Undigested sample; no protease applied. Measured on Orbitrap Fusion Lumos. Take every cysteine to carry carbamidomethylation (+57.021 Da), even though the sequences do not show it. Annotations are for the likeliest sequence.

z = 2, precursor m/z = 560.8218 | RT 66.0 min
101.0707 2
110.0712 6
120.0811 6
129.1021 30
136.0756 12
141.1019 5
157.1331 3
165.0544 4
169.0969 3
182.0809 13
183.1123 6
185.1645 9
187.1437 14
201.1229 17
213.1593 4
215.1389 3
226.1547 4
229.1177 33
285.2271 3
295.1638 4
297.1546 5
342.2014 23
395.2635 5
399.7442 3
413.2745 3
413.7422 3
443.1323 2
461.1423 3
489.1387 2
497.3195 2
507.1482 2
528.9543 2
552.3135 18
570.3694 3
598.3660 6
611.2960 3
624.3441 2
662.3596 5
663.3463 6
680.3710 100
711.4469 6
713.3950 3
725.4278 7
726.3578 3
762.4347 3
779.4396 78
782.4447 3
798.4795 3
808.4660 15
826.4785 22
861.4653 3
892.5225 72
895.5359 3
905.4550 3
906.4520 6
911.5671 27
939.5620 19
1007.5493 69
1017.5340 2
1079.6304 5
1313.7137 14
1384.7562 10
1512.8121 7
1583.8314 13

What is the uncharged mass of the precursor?
The calculation (m/z − 1.00728) × 2 returns 1119.629 Da.

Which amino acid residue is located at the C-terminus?
Y, tyrosine.

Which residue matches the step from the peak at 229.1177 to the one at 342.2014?
Spacing 113.0837 -> leucine or isoleucine (L/I), residue mass 113.0841.

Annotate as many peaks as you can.
y1 (182.08); y2 (295.16); y4 (552.31); y5 (680.37); y6 (779.44); y7 (892.52); y8 (1007.55); b2 (229.12); b3 (342.20); b6 (725.43); b7 (826.48); b7^2+ (413.74); b8 (939.56); y5-18 (662.36); y5-17 (663.35); b7-18 (808.47); a2 (201.12); a7 (798.48); a8 (911.57); int(LV-28) (185.16); int(TL-28) (187.14); int(LV) (213.16); int(TL) (215.14); int(LVQR) (497.32); Imm-Q (101.07); Imm-Y (136.08)

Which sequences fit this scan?
LDLVQRTLY 0.99

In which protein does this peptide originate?
Zinc finger protein 606 (ZNF606, Q8WXB4, Homo sapiens), residues 79 to 87.